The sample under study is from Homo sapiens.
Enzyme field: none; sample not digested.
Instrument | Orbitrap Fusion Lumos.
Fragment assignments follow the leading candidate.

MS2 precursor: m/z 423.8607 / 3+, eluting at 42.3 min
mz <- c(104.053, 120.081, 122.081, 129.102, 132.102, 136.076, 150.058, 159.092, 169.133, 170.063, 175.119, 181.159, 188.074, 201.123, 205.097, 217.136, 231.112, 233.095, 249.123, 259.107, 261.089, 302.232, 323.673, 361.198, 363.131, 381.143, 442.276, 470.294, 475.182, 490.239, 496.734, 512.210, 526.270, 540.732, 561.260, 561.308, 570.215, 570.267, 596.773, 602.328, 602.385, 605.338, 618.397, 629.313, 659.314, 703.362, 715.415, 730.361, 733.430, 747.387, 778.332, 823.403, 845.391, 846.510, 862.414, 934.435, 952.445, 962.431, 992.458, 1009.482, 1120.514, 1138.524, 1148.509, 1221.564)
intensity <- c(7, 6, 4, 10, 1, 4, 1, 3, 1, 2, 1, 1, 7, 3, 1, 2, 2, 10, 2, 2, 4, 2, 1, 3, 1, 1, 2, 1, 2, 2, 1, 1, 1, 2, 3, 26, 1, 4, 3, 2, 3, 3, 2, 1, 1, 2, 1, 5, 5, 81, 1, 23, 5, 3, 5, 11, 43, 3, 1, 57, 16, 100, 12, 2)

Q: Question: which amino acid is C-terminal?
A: Tryptophan, symbol W.

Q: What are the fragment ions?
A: y1 +W at 205.097, y2 +R at 361.198, y3 +E at 490.239, y4 2+ +R at 323.673, y5 +T at 747.387, y6 +D at 862.414, y7 +F at 1009.482, y8 +E at 1138.524, b2 +ME at 261.089, y4-NH3 at 629.313, y5-NH3 at 730.361, y6-NH3 at 845.391, y7-NH3 at 992.458, y7-NH3 2+ at 496.734, y8-H2O at 1120.514, a2 at 233.095, M immonium at 104.053, F immonium at 120.081, W immonium at 159.092

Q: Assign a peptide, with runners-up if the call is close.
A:
1. MEFDTRERW (confident, 99%)

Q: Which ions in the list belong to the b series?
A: b2.

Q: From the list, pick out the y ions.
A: y1, y2, y3, y4, y5, y6, y7 and y8.

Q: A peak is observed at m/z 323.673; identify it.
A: That peak, m/z 323.673, is y4 2+: the last 4 residues (RERW), charge 2+.